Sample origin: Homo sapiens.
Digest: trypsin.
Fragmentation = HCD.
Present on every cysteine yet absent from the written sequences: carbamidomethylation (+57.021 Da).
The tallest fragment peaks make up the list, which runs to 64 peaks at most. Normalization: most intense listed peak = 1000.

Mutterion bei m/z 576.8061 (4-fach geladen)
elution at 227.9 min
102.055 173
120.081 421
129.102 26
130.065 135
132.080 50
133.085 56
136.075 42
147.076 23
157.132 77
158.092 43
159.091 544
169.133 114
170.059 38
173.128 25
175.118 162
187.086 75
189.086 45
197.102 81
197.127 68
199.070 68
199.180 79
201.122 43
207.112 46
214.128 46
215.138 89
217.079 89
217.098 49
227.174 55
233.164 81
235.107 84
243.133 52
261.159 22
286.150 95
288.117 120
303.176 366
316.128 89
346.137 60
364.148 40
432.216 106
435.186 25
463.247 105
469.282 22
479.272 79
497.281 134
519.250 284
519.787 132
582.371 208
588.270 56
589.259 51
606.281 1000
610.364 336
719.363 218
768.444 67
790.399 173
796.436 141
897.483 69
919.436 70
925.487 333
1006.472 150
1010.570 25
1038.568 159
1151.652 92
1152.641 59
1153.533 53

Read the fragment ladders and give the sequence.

The precursor has m/z 576.8061 and charge 4+, which gives a neutral mass of 2303.195 Da.

In the y series, reading runs from the C-terminus and begins at water plus a proton (19.018):
y1 175.118: +156.100 = R
y2 303.176: +128.058 = Q
y3 432.216: +129.040 = E
y4 519.250: +87.034 = S
y5 606.281: +87.031 = S
y6 719.363: +113.082 = L/I
y7 790.399: +71.036 = A
y8 919.436: +129.037 = E
y9 1006.472: +87.036 = S
y10 1153.533: +147.061 = F
Taking the last y ion from MH+ leaves 1150.67 = a stretch that the mass alone does not identify

Reading the b ions from the N-terminus, with a proton (1.007) as the start:
b2 214.128: +213.121 = possibly G + R, or N + V (order not shown)
b ion 497.281: +283.153 = a stretch that the mass alone does not identify
b ion 610.364: +113.083 = L/I
b ion 796.436: +186.072 = W
b ion 925.487: +129.051 = E
b ion 1038.568: +113.081 = L/I
b ion 1151.652: +113.084 = L/I

Sequence with mass gaps: (213.121 Da)(283.153 Da)LWELLFSEALSSEQR. Any L could be I.

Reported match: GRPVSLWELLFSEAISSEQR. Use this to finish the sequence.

Gap 213.121 -> GR (213.123)
Gap 283.153 -> PVS (283.153)
Its calculated mass is 2303.191 Da, and the precursor gives 2303.195.

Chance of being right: 99%
Interpreted peaks:
175.118 y1
303.176 y2
432.216 y3
519.250 y4
606.281 y5
719.363 y6
790.399 y7
919.436 y8
1006.472 y9
1153.533 y10
214.128 b2
497.281 b5
610.364 b6
796.436 b7
925.487 b8
463.247 b8 2+
1038.568 b9
519.787 b9 2+
1151.652 b10
158.092 y1-NH3
286.150 y2-NH3
588.270 y5-H2O
589.259 y5-NH3
197.102 b2-NH3
479.272 b5-H2O
469.282 a5
582.371 a6
768.444 a7
897.483 a8
1010.570 a9
169.133 PV-CO internal
173.128 SL-CO internal
189.086 SE-CO internal
197.127 PV internal
199.070 SE-H2O internal
199.180 LL-CO internal
201.122 SL internal
207.112 FS-CO internal
215.138 EL-CO internal
217.079 SE internal
217.098 FS-H2O internal
227.174 LL internal
233.164 LF-CO internal
235.107 FS internal
243.133 EL internal
261.159 LF internal
288.117 SEA internal
316.128 WE internal
346.137 FSE-H2O internal
364.148 FSE internal
435.186 FSEA internal
102.055 imm(E)
120.081 imm(F)
159.091 imm(W)